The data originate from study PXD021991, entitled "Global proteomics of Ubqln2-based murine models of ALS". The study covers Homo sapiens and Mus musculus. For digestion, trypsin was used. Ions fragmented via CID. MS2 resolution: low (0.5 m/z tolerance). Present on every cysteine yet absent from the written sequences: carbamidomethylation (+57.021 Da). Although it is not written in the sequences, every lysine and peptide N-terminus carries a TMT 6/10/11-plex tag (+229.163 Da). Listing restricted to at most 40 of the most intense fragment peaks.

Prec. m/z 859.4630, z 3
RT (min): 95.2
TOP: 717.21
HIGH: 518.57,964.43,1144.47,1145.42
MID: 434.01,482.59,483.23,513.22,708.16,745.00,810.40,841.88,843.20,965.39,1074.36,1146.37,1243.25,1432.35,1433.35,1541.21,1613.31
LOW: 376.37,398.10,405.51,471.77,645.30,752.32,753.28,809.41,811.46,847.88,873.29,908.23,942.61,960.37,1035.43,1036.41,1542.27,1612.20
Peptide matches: {"TVNTVESLAPGGADAPGPAEHK": "99%"}
Chemical formula: C106[13C]8H184N28[15N]2O37
Calculated mass: 2575.3648 Da
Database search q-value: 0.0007
Taxon: Mus musculus
Measured neutral mass: 2575.367 Da
Stretches of unproven order: T1-V2, N3-T4, V5-E6, P10-D14, P18-E20
Fragment annotation:
mz,ion
376.37,y1
405.51,y5++
434.01,y6++
482.59,y7++
513.22,y2
518.57,y8++
645.30,b4
708.16,y13-H2O++ or y13-NH3++
717.21,y13++
752.32,y14++
809.41,y15++
810.40,y5
811.46,y5 M+1
873.29,b6
960.37,b7
964.43,y7
965.39,y7 M+1
1035.43,y8
1074.36,y20++
1144.47,b9
1145.42,b9 M+1